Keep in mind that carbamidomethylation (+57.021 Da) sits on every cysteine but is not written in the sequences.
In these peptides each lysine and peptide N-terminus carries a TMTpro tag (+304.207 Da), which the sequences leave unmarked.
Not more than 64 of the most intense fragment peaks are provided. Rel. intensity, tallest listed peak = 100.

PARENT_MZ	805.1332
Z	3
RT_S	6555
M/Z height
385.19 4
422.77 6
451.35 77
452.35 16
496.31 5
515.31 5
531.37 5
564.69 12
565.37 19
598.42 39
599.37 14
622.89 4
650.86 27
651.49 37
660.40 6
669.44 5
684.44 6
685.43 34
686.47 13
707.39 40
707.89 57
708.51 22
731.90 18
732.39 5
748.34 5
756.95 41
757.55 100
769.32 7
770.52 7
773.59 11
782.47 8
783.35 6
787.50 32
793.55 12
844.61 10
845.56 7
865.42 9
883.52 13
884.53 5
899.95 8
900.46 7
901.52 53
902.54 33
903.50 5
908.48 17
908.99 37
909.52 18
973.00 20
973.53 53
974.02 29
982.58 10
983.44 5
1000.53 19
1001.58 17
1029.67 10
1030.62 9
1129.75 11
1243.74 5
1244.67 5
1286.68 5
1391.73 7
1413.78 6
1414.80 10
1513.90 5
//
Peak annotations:
451.35: y1 +K
598.42: y2 +F
685.43: y3 +S
901.52: y5 +TD
1000.53: y6 +V
531.37: b2 +LI
660.40: b3 +E
773.59: b4 +L
844.61: b5 +A
422.77: b5^2
1029.67: b7 +GQ
515.31: b7^2
564.69: b8^2 +V
1243.74: b9 +D
650.86: b10^2 +G
1413.78: b11 +L
707.89: b11^2
865.42: b14^2 +VTD
908.99: b15^2 +S
782.47: y4-H2O
973.00: b16-H2O^2
756.95: y11^2 or b12^2
883.52: y5-H2O or b6-H2O
452.35: y1 iso1
599.37: y2 iso1
686.47: y3 iso1
845.56: b5 iso1
902.54: y5 iso1
Proposed sequence: LIELAGQVDGLVTDSFK
Match confidence: 0.99
Next best: none in contention
PTMs: only the fixed ones | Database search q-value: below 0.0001 | Source protein: Putative membrane protein (KY5_2011c, A0A291Q5N9) | Residues: 185-201

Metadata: Organism(s): Streptomyces formicae. The enzyme used for digestion was trypsin. The instrument in this experiment was Orbitrap Eclipse; ions were fragmented by CID. Expect fragment mass errors of up to 0.5 m/z.